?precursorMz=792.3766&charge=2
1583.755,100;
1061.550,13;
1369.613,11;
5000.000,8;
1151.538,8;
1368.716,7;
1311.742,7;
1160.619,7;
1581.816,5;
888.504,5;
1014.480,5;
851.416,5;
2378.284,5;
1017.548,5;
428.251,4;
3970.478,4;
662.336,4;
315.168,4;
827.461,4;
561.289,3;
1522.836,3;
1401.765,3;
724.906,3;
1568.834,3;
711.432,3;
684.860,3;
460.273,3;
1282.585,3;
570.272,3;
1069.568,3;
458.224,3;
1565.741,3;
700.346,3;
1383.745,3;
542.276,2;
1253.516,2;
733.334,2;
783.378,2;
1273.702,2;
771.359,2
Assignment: TLSMHYFEDELAK
Posterior probability: 0.99
Other contenders: none found
Mods: none
Calculated mass: 1582.7337 Da
Precursor mass error: +3.1 ppm
Intensity explained: 17%
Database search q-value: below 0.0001
Precursor neutral mass: 1582.739 Da
Residues the ladder does not order: T1-L2, F7-D9, L11-K13
Identified fragments: 460.273 is y_4; 542.276 is a_5; 570.272 is b_5; 733.334 is b_6; 851.416 is y_7; 1014.480 is y_8; 1151.538 is y_9; 1253.516 is b_10; 1282.585 is y_10; 1369.613 is y_11

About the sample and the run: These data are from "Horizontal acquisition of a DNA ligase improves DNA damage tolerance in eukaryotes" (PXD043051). Sample species: Adineta vaga. Sample conditions: material: whole animal soluble protein extract. Proteolytic enzyme: trypsin. The spectra were recorded on timsTOF Pro.